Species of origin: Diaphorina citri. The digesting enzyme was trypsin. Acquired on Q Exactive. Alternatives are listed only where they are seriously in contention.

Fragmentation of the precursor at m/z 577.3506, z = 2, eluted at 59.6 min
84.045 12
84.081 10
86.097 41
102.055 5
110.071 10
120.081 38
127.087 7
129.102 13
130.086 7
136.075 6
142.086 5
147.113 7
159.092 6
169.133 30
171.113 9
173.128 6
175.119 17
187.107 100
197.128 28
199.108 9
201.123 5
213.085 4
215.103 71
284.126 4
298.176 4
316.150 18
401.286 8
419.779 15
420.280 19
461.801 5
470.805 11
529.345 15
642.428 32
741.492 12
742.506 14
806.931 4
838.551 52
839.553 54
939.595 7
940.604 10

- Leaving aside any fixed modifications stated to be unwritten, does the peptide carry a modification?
  No reportable modification.

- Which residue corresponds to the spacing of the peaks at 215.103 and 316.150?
  The peaks are 101.047 apart, matching threonine (T) with residue mass 101.048.

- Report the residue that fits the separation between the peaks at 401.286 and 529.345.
  The step is 128.059; glutamine (Q) has residue mass 128.059 and matches it.

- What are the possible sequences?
  DVTPVIQLLR
Conf.: 0.99

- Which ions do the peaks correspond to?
  187.107 = a2, 215.103 = b2, 839.553 = y7+i, 838.551 = y7, 86.097 = imm. L/I, 642.428 = y5, 169.133 = internal PV-28, 197.128 = internal PV, 316.150 = b3, 175.119 = y1, 529.345 = y4, 419.779 = y7^2, 741.492 = y6, 84.045 = imm. Q-17, 199.108 = internal TP, 171.113 = internal TP-28, 401.286 = y3, 939.595 = y8, 173.128 = internal VT-28, 201.123 = internal VT, 298.176 = internal VTP